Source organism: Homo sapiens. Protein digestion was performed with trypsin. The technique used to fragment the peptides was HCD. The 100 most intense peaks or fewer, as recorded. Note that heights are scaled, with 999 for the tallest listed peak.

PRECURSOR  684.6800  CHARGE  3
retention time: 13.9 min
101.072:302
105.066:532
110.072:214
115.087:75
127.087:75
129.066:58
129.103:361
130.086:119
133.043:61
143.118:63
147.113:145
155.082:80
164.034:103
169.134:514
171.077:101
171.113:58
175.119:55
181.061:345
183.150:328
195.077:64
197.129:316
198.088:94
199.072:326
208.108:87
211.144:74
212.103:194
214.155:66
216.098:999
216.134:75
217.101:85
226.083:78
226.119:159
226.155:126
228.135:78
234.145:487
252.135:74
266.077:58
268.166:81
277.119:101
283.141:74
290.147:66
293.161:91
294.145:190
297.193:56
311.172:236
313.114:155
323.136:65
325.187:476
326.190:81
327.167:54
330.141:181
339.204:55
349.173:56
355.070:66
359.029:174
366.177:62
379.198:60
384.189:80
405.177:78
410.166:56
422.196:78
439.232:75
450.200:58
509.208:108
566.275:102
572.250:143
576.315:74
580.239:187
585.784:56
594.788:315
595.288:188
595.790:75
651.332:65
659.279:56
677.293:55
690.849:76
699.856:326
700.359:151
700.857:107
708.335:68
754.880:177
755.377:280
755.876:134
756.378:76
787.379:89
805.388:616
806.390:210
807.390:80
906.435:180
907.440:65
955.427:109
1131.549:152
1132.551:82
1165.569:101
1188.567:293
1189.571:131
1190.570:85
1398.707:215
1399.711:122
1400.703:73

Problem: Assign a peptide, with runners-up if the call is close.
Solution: SQNPVQPIGPQTPKAC(cam)DSK
Posterior probability: 0.99
Not ruled out: nothing close

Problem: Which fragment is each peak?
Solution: 101.072 Imm-Q | 127.087 internal GP-CO | 129.103 y1-H2O | 130.086 y1-NH3 | 133.043 Imm-C(cam) | 143.118 internal IG-CO | 147.113 y1 | 155.082 internal GP | 169.134 internal PV-CO | 171.113 internal IG | 183.150 internal PI-CO | 197.129 internal PV | 198.088 b2-H2O | 199.072 b2-NH3 | 211.144 internal PI | 212.103 internal NP | 216.098 b2 | 216.134 y2-H2O | 217.101 b2 13C | 226.119 internal QP | 226.155 internal PK | 228.135 internal VQ | 234.145 y2 | 268.166 internal PIG | 283.141 internal GPQ | 297.193 internal PKA | 311.172 internal NPV | 313.114 b3-NH3 | 325.187 internal PVQ | 326.190 internal PVQ 13C | 327.167 internal PQT | 330.141 b3 | 339.204 internal QPI | 349.173 y3 | 384.189 internal GPQT | 410.166 b4-NH3 | 439.232 internal QNPV | 509.208 y4 | 566.275 y10++ | 572.250 internal PKAC(cam)D | 580.239 y5 | 585.784 y11-H2O++ | 594.788 y11++ | 595.288 y11++ 13C | 595.790 y11++ 13C2 | 651.332 y12++ | 659.279 internal PKAC(cam)DS | 690.849 y13-H2O++ | 699.856 y13++ | 700.359 y13++ 13C | 700.857 y13++ 13C2 | 708.335 y6 | 754.880 y14-H2O++ | 755.377 y14-NH3++ | 755.876 y14-NH3++ 13C | 756.378 y14-NH3++ 13C2 | 787.379 y7-H2O | 805.388 y7 | 806.390 y7 13C | 807.390 y7 13C2 | 906.435 y8 | 907.440 y8 13C | 1131.549 y10 | 1132.551 y10 13C | 1188.567 y11 | 1189.571 y11 13C | 1190.570 y11 13C2 | 1398.707 y13 | 1399.711 y13 13C | 1400.703 y13 13C2

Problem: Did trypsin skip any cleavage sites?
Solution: Yes, 1; the enzyme did not cut after K14.

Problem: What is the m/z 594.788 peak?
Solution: The signal at m/z 594.788 is annotated y11++: the last 11 residues (GPQTPKACDSK), charge 2+.

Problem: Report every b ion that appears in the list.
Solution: b2 and b3.

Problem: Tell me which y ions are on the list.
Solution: y1, y2, y3, y4, y5, y6, y7, y8, y10, y11, y12 and y13.